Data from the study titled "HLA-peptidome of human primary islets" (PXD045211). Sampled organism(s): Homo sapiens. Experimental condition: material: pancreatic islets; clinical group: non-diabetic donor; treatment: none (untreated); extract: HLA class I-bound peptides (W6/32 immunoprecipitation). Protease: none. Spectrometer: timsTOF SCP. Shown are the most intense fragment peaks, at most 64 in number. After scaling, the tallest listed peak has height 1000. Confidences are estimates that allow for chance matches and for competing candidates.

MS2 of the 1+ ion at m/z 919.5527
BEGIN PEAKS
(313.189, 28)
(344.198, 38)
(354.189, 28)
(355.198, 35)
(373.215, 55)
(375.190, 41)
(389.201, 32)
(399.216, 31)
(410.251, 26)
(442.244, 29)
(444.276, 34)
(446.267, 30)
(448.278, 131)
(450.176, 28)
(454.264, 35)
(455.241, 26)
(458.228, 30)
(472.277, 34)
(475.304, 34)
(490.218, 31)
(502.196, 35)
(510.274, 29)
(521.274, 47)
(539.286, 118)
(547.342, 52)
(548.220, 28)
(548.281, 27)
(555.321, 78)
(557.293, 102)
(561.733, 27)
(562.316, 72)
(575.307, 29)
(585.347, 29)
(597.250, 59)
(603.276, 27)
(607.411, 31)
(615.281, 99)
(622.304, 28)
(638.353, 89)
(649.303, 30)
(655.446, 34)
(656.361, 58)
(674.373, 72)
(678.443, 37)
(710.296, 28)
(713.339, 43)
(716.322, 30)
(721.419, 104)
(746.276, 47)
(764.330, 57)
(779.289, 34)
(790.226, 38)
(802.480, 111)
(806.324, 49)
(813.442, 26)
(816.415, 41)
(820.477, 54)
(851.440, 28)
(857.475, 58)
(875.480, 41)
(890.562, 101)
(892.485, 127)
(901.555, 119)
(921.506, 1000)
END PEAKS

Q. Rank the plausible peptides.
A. VVSSVTTKV [0.99]

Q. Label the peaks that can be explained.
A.
m/z 355.198: b4-H2O
m/z 373.215: b4
m/z 375.190: int. SSVT
m/z 389.201: int. SVTT
m/z 444.276: a5
m/z 448.278: y4
m/z 454.264: b5-H2O
m/z 472.277: b5
m/z 547.342: y5
m/z 555.321: b6-H2O
m/z 656.361: b7-H2O
m/z 674.373: b7
m/z 721.419: y7
m/z 802.480: b8
m/z 820.477: y8
m/z 901.555: precursor-H2O

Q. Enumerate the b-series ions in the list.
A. b4, b5, b7 and b8.

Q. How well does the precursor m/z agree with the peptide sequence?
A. Error in ppm: +7.4 (calculated m/z 919.5459).